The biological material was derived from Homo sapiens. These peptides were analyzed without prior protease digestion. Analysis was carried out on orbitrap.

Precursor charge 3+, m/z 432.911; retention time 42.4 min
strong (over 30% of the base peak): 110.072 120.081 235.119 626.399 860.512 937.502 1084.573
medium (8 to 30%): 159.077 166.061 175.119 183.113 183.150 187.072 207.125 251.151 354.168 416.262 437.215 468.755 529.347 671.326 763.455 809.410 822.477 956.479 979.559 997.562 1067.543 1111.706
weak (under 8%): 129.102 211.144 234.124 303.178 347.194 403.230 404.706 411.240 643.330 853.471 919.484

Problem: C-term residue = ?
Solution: Residue: arginine (R).

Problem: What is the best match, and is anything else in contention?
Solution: DAIHPHPLLQR [very high]

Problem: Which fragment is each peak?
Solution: 110.072 = imm. H; 159.077 = a2; 175.119 = y1; 183.150 = int(PL-CO); 187.072 = b2; 207.125 = int(HP-CO); 211.144 = int(PL); 235.119 = int(HP); 251.151 = int(IH); 303.178 = y2; 416.262 = y3; 437.215 = b4; 529.347 = y4; 626.399 = y5; 643.330 = a6; 671.326 = b6; 763.455 = y6; 860.512 = y7; 997.562 = y8

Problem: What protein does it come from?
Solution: Oxidative stress-induced growth inhibitor 1 (OSGIN1, Q9UJX0), residues 45 to 55.

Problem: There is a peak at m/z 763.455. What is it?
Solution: You are looking at y6 at m/z 763.455, which corresponds to the last 6 residues (HPLLQR), charge 1+.

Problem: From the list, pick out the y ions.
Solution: y1, y2, y3, y4, y5, y6, y7 and y8.

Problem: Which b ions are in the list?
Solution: b2, b4 and b6.